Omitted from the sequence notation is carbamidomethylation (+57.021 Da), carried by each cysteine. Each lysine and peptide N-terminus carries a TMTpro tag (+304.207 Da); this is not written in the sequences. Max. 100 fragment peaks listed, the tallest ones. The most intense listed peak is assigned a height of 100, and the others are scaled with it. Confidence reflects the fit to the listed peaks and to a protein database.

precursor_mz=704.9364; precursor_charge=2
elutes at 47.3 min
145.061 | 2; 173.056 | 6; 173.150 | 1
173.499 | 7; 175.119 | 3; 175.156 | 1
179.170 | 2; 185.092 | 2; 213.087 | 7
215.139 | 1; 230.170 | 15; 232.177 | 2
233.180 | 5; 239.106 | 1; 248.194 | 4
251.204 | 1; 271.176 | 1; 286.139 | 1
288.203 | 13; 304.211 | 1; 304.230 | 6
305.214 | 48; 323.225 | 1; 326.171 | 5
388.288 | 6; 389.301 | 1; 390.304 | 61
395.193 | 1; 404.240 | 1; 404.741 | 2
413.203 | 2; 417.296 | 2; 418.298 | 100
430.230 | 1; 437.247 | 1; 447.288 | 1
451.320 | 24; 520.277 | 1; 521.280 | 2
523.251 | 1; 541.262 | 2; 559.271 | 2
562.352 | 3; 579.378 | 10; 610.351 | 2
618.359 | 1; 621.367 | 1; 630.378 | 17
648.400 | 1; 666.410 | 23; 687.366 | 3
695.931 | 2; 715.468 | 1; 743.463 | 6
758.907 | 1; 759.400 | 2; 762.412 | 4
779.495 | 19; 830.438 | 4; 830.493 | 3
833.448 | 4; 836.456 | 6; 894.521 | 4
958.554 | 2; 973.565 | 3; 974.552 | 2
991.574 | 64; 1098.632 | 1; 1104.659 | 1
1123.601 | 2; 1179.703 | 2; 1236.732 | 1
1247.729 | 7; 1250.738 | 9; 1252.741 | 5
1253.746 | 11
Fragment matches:
185.09,internal PD-CO
213.09,internal PD
305.21,cleaved tag
326.17,internal PDI
390.30,a1
413.20,internal PDIS
418.30,b1
451.32,y1
541.26,internal PDISQ
562.35,y2-NH3
579.38,y2
630.38,b3
648.40,y3-H2O
666.41,y3
695.93,prec-H2O 2+
715.47,a4
743.46,b4
779.50,y4
830.49,b5
894.52,y5
958.55,b6
973.57,y6-H2O
974.55,y6-NH3
991.57,y6
Match: IPDISQK (very strong, 99%)
PTMs: only the fixed ones | Elemental formula: C51[13C]14H111N11[15N]4O18 | Calculated mass: 1407.8583 Da | Precursor mass error: -0.0 ppm | Explained intensity: 71% | Bond coverage: 6 of 6 | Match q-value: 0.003 | Precursor neutral mass: 1407.858 Da

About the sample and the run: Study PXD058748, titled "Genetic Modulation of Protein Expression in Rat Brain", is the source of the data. The sample comes from Rattus norvegicus. Conditions of this sample: material: whole brain. Peptides were produced with trypsin as the protease. How were the spectra acquired? On Orbitrap Fusion, using HCD.